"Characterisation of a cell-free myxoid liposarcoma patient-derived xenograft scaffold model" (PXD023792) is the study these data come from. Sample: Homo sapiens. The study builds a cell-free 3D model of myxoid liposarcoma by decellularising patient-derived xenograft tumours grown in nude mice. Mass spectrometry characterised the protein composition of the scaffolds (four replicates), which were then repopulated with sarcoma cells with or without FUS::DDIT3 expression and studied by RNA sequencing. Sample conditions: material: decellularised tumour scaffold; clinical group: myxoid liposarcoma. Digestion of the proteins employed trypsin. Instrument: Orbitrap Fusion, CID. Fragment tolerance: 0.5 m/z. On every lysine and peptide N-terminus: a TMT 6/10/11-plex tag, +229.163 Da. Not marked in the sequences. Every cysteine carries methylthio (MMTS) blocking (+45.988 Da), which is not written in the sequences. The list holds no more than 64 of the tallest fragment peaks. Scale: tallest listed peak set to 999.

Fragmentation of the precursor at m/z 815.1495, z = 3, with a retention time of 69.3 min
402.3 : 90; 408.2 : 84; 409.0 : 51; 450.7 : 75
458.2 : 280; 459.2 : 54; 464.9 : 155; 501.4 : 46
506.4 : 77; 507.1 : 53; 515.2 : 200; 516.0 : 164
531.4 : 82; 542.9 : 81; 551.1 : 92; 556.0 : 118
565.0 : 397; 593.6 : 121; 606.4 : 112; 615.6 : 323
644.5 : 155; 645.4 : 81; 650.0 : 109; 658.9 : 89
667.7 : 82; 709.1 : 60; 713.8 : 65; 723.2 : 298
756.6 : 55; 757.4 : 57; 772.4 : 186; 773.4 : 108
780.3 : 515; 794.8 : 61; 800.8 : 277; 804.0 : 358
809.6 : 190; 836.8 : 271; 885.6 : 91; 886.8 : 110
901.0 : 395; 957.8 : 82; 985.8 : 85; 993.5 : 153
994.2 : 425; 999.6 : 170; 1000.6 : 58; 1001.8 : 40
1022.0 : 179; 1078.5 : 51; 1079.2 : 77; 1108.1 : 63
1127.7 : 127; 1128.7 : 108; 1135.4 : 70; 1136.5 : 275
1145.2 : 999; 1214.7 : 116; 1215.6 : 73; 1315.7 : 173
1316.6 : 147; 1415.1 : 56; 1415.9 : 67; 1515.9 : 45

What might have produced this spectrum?
LDKLTVTSQNLQLENLR [0.99]

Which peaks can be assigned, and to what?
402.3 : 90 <y3>; 408.2 : 84 <b3 2+>; 409.0 : 51 <?>; 450.7 : 75 <?>
458.2 : 280 <b2>; 459.2 : 54 <b2 M+1>; 464.9 : 155 <b4 2+>; 501.4 : 46 <?>
506.4 : 77 <?>; 507.1 : 53 <?>; 515.2 : 200 <b5 2+>; 516.0 : 164 <?>
531.4 : 82 <y4>; 542.9 : 81 <?>; 551.1 : 92 <?>; 556.0 : 118 <?>
565.0 : 397 <?>; 593.6 : 121 <?>; 606.4 : 112 <?>; 615.6 : 323 <b7 2+>
644.5 : 155 <y5>; 645.4 : 81 <y5 M+1>; 650.0 : 109 <?>; 658.9 : 89 <?>
667.7 : 82 <?>; 709.1 : 60 <?>; 713.8 : 65 <?>; 723.2 : 298 <b9 2+>
756.6 : 55 <?>; 757.4 : 57 <?>; 772.4 : 186 <y6>; 773.4 : 108 <y6 M+1>
780.3 : 515 <b10 2+>; 794.8 : 61 <?>; 800.8 : 277 <?>; 804.0 : 358 <?>
809.6 : 190 <?>; 836.8 : 271 <b11 2+>; 885.6 : 91 <y7>; 886.8 : 110 <?>
901.0 : 395 <b12 2+>; 957.8 : 82 <?>; 985.8 : 85 <?>; 993.5 : 153 <y15 2+>
994.2 : 425 <?>; 999.6 : 170 <y8>; 1000.6 : 58 <y8 M+1>; 1001.8 : 40 <?>
1022.0 : 179 <b14 2+>; 1078.5 : 51 <?>; 1079.2 : 77 <?>; 1108.1 : 63 <?>
1127.7 : 127 <y9>; 1128.7 : 108 <?>; 1135.4 : 70 <b16 2+>; 1136.5 : 275 <?>
1145.2 : 999 <?>; 1214.7 : 116 <y10>; 1215.6 : 73 <y10 M+1>; 1315.7 : 173 <y11>
1316.6 : 147 <y11 M+1>; 1415.1 : 56 <?>; 1415.9 : 67 <?>; 1515.9 : 45 <y13>

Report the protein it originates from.
HLA class II histocompatibility antigen gamma chain (CD74, P04233), residues 78 to 94.

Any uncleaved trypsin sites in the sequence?
Missed cleavages: 1; C-terminal to K3.